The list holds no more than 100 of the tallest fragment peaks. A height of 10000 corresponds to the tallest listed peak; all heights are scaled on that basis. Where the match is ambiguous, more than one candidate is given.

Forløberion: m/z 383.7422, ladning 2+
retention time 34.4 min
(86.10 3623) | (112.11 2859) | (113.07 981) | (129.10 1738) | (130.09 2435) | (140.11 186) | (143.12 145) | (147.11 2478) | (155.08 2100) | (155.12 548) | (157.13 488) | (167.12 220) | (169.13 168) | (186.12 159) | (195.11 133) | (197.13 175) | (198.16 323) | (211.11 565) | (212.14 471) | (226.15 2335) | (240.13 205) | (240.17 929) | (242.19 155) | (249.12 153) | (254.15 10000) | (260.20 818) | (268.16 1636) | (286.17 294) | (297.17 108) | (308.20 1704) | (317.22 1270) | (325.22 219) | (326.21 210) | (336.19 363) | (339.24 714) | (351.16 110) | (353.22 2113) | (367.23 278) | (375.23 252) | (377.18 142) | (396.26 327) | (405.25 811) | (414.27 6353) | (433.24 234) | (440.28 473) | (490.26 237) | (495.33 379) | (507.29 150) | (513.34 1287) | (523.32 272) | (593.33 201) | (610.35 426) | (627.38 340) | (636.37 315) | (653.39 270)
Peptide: (+26)-INVPGIK
ID confidence: 0.80
Other contenders: other (confidence 0.20)
Measured neutral mass: 765.470 Da
Matched peaks: 147.11 -> y1 | 260.20 -> y2 | 317.22 -> y3 | 414.27 -> y4 | 513.34 -> y5 | 627.38 -> y6 | 140.11 -> b1 | 254.15 -> b2 | 353.22 -> b3 | 507.29 -> b5 | 129.10 -> y1-18 | 130.09 -> y1-17 | 242.19 -> y2-18 | 396.26 -> y4-18 | 610.35 -> y6-17 | 336.19 -> b3-17 | 433.24 -> b4-17 | 490.26 -> b5-17 | 112.11 -> a1 | 226.15 -> a2 | 325.22 -> a3 | 375.23 -> precursor-17^2+ | 155.08 -> int PG | 169.13 -> int VP-28 | 197.13 -> int VP | 268.16 -> int PGI | 367.23 -> int VPGI | 86.10 -> Imm-L/I

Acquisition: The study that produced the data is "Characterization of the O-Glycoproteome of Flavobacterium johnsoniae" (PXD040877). organism=Flavobacterium johnsoniae UW101. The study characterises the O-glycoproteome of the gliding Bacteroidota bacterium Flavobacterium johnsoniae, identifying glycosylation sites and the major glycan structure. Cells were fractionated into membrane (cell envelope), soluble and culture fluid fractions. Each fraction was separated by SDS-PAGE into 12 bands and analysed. The sample: strain: UW101; material: soluble fraction; extract: SDS-PAGE gel bands, trypsin digest. Digestion enzyme: trypsin. The instrument used was Orbitrap Fusion Lumos.